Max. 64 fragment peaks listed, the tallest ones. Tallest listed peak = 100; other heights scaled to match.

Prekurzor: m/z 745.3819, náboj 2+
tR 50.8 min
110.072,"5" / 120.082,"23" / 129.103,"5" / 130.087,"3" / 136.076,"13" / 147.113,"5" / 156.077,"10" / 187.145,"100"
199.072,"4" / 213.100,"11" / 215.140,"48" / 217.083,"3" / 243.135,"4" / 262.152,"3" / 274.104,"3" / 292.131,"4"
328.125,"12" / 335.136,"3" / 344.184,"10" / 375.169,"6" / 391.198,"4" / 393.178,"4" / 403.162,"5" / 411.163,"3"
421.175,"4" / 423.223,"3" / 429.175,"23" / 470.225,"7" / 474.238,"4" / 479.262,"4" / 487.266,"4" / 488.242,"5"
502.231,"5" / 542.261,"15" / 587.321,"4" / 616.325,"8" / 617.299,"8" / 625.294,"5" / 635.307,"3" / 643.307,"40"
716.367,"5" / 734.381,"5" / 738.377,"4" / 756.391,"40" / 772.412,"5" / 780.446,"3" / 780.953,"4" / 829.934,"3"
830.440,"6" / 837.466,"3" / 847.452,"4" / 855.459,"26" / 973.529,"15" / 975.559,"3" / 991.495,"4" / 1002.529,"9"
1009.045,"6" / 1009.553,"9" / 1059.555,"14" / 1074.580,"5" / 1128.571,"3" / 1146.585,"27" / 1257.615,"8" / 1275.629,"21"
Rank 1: TLESGFVITLTDGH (confident, 99%)
Molecular formula: C66H104N16O23; Calculated monoisotopic mass: 1488.7460 Da; Error: +2.2 ppm; Explained intensity: 78%; Cleavages seen: 12 of 13; Organism: Homo sapiens
Fragment annotation:
110.072,"5" (immonium H) / 120.082,"23" (immonium F) / 129.103,"5" (?) / 130.087,"3" (?) / 136.076,"13" (?) / 147.113,"5" (?) / 156.077,"10" (y1) / 187.145,"100" (a2)
199.072,"4" (int(ES-H2O)) / 213.100,"11" (y2) / 215.140,"48" (b2) / 217.083,"3" (int(ES)) / 243.135,"4" (int(LE)) / 262.152,"3" (?) / 274.104,"3" (int(ESG)) / 292.131,"4" (int(SGF))
328.125,"12" (y3) / 335.136,"3" (?) / 344.184,"10" (b3) / 375.169,"6" (?) / 391.198,"4" (int(SGFV)) / 393.178,"4" (?) / 403.162,"5" (?) / 411.163,"3" (y4-H2O)
421.175,"4" (int(ESGF)) / 423.223,"3" (?) / 429.175,"23" (y4) / 470.225,"7" (b5-H2O) / 474.238,"4" (?) / 479.262,"4" (?) / 487.266,"4" (?) / 488.242,"5" (b5)
502.231,"5" (?) / 542.261,"15" (y5) / 587.321,"4" (?) / 616.325,"8" (?) / 617.299,"8" (b6-H2O) / 625.294,"5" (y6-H2O) / 635.307,"3" (b6) / 643.307,"40" (y6)
716.367,"5" (b7-H2O) / 734.381,"5" (b7) / 738.377,"4" (y7-H2O) / 756.391,"40" (y7) / 772.412,"5" (?) / 780.446,"3" (?) / 780.953,"4" (?) / 829.934,"3" (?)
830.440,"6" (?) / 837.466,"3" (?) / 847.452,"4" (b8) / 855.459,"26" (y8) / 973.529,"15" (?) / 975.559,"3" (?) / 991.495,"4" (?) / 1002.529,"9" (y9)
1009.045,"6" (?) / 1009.553,"9" (?) / 1059.555,"14" (y10) / 1074.580,"5" (?) / 1128.571,"3" (y11-H2O) / 1146.585,"27" (y11) / 1257.615,"8" (y12-H2O) / 1275.629,"21" (y12)

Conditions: The sample originates from Homo sapiens. Tandem mass spectra were obtained by HCD.